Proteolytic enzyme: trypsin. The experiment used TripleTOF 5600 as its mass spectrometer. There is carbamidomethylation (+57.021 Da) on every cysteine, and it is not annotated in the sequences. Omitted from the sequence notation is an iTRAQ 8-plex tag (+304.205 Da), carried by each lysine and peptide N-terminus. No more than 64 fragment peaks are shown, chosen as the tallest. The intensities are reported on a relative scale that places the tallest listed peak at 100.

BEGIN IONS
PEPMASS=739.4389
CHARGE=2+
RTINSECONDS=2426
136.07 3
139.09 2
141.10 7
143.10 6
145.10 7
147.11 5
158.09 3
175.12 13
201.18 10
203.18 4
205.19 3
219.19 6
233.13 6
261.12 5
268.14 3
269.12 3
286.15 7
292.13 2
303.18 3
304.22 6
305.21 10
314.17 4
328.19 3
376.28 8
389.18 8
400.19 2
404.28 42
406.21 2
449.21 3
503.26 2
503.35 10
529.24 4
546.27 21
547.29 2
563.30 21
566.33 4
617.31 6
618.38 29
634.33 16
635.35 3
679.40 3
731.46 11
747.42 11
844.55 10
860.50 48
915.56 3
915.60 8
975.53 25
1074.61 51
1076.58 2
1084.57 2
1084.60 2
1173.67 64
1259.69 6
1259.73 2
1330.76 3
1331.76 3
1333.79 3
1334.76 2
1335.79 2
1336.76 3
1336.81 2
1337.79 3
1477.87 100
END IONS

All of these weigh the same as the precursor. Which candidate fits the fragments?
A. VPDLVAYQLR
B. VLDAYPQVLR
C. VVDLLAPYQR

VVDLLAPYQR (C).

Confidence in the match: secure, 99%
Fragment assignments:
ion	m/z
parent	1477.87
y9	1074.61
y7	860.50
b1	404.28
b3	618.38
y8	975.53
y4	563.30
y4-17	546.27
y5	634.33
y1	175.12
y6	747.42
b4	731.46
b2	503.35
b5	844.55
a1	376.28
b6	915.60
internal PYQ	389.18
y2-17	286.15
y5-17	617.31
internal PY-28	233.13
internal PY	261.12
y3-17	449.21
immonium Y	136.07
y1-17	158.09
y2	303.18
internal VDL	328.19
internal YQ	292.13